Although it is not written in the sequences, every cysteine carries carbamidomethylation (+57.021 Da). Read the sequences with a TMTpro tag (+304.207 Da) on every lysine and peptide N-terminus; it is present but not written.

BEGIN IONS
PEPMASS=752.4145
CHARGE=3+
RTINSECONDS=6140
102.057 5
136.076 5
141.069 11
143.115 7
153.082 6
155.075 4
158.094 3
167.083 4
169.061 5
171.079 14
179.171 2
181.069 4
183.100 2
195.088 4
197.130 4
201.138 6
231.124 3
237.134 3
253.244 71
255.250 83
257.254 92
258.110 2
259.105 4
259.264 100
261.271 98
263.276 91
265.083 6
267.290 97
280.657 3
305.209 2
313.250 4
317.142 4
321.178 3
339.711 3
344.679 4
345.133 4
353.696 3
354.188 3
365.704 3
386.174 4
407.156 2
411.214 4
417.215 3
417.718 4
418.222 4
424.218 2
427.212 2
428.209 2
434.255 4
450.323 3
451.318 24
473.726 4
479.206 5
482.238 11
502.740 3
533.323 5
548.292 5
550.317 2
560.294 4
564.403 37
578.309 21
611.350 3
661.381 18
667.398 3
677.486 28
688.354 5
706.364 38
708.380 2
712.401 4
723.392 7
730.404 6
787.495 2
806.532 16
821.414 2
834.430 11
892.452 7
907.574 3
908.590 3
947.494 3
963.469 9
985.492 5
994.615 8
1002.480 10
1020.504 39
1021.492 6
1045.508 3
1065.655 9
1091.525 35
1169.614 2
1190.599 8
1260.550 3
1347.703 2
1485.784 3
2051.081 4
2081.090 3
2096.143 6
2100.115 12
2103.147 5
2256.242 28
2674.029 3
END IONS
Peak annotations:
* 451.32 = y1
* 564.40 = y2
* 677.49 = y3
* 806.53 = y4
* 907.57 = y5
* 994.62 = y6
* 1065.66 = y7
* 533.32 = y7++
* 578.31 = b3
* 706.36 = b4
* 834.43 = b5
* 963.47 = b6
* 1020.50 = b7
* 1091.53 = b8
* 1190.60 = b9
* 560.29 = b3-H2O
* 688.35 = b4-H2O
* 1002.48 = b7-H2O
* 550.32 = a3
* 258.11 = internal EGA
ID: DGTQQEGAVASTELLK (prob. 0.99)
Elemental formula: C84[13C]14H165N21[15N]4O34; Monoisotopic mass: 2254.2302 Da; Explained intensity: 24%; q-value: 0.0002

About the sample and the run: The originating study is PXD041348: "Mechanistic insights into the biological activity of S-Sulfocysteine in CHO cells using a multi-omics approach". Origin (species): Cricetulus griseus. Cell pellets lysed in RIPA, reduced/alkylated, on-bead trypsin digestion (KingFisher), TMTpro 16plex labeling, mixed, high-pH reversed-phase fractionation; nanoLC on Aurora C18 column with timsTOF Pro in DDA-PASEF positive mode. Recorded for this sample: run type: fraction series; strain: CHO-K1 GS; material: cells; extract: tryptic peptides, high pH reversed-phase fraction; fraction: fraction 2. The digestion used trypsin. The instrument in this experiment was timsTOF Pro.